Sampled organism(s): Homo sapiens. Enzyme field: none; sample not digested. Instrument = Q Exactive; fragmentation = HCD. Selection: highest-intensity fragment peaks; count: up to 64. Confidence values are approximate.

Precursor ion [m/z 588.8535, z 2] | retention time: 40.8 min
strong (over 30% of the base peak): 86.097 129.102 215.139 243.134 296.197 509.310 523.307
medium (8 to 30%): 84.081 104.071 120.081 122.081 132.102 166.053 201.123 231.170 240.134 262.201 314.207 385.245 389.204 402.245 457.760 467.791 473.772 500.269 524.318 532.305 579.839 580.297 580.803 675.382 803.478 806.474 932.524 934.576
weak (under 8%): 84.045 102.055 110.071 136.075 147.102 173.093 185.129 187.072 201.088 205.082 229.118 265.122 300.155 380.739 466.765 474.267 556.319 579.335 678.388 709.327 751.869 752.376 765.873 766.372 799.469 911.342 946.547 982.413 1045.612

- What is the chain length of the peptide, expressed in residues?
  Residues: 10.

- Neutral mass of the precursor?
  Taking the proton mass 1.00728 off the m/z and then multiplying by 2 gives 1175.692 Da.

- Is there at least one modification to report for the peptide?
  No, none.

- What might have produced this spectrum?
  IEKKKGDFVL
Confidence in the match: 99%

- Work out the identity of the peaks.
  86.10 = imm L/I; 523.31 = b9^2; 243.13 = b2; 215.14 = a2; 467.79 = y8^2; 934.58 = y8; 132.10 = y1; 84.08 = imm K-NH3; 579.84 = p-H2O^2; 473.77 = b8^2; 806.47 = y7; 231.17 = y2; 532.31 = y9^2; 120.08 = imm F; 946.55 = b8; 102.06 = imm E; 799.47 = b7; 678.39 = y6; 1045.61 = b9; 84.05 = imm E-H2O